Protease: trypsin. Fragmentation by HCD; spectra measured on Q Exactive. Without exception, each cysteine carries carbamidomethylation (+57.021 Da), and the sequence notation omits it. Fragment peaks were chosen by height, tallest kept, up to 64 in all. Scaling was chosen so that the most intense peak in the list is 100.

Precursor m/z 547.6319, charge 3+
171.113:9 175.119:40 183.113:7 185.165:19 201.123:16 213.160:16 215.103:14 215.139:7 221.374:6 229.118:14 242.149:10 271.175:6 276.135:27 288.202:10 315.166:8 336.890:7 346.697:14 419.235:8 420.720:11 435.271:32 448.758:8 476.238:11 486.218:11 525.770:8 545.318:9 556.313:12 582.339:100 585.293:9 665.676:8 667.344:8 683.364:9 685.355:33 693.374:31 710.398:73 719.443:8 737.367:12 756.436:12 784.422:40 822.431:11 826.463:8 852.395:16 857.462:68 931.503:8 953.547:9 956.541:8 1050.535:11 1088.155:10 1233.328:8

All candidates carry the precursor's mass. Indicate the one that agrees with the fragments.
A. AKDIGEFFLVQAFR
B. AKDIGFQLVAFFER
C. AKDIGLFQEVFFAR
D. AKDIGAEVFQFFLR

Best fit: D
Matches among the b and y ions: 2 for A, 2 for B, 2 for C and 12 for D.

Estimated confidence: very strong, 99%
Fragment assignments:
| m/z | ion |
|---|---|
| 171.113 | int. IG |
| 175.119 | y1 |
| 183.113 | b2-NH3 |
| 201.123 | int. DI-CO |
| 229.118 | int. DI |
| 242.149 | int. IGA |
| 271.175 | y2-NH3 |
| 276.135 | int. FQ |
| 288.202 | y2 |
| 315.166 | b3 |
| 420.720 | y6-NH3(2+) |
| 435.271 | y3 |
| 556.313 | b6 |
| 582.339 | y4 |
| 667.344 | b7-H2O |
| 685.355 | b7 |
| 693.374 | y5-NH3 |
| 710.398 | y5 |
| 784.422 | b8 |
| 857.462 | y6 |
| 931.503 | b9 |
| 956.541 | y7 |